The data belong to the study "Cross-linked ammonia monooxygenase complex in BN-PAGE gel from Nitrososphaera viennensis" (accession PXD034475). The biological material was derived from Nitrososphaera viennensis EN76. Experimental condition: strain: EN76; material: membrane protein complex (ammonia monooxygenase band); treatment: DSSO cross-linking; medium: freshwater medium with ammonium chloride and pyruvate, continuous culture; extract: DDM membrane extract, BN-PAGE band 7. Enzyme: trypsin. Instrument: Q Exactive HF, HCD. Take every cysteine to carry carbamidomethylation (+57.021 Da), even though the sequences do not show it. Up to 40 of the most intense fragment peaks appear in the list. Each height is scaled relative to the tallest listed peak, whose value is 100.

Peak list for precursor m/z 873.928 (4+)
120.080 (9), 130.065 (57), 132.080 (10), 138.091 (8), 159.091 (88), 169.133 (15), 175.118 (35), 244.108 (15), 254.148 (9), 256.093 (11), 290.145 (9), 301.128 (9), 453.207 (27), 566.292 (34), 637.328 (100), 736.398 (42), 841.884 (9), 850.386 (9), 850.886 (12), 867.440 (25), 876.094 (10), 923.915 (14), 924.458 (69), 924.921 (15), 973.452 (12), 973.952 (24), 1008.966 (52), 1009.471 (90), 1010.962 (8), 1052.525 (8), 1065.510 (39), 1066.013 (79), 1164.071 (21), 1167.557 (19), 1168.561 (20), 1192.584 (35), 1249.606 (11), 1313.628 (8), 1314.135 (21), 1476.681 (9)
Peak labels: 637.33: y5, 1009.47: b17^2+ iso1, 159.09: W immonium, 1066.01: b18^2+ iso1, 924.46: y8, 1008.97: b17^2+, 736.40: y6, 1065.51: b18^2+, 175.12: y1, 566.29: y4, 453.21: y3, 867.44: y7, 973.95: b16^2+ iso1, 1314.14: b23^2+ iso1, 1168.56: y10 iso1, 1167.56: y10, 244.11: internal GW, 923.92: b15^2+, 973.45: b16^2+, 850.89: b14^2+ iso1, 256.09: b3-H2O, 1249.61: y11-NH3, 876.09: b23^3+, 301.13: internal GWG, 290.15: y2, 254.15: internal PVG, 120.08: F immonium, 850.39: b14^2+, 1313.63: b23^2+
Peptide: DSAFTPAHWWLYSHFVALPVGWGMVAIYDR
Confidence: probable, 90%
Modified residues: none
Molecular formula: C169H230N40O40S
Theoretical neutral mass: 3491.6914 Da
Intensity explained: 82%
Cleavages seen: 14 of 29
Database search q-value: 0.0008
Stretches of unproven order: D1-H14, P19-V20, G21-W22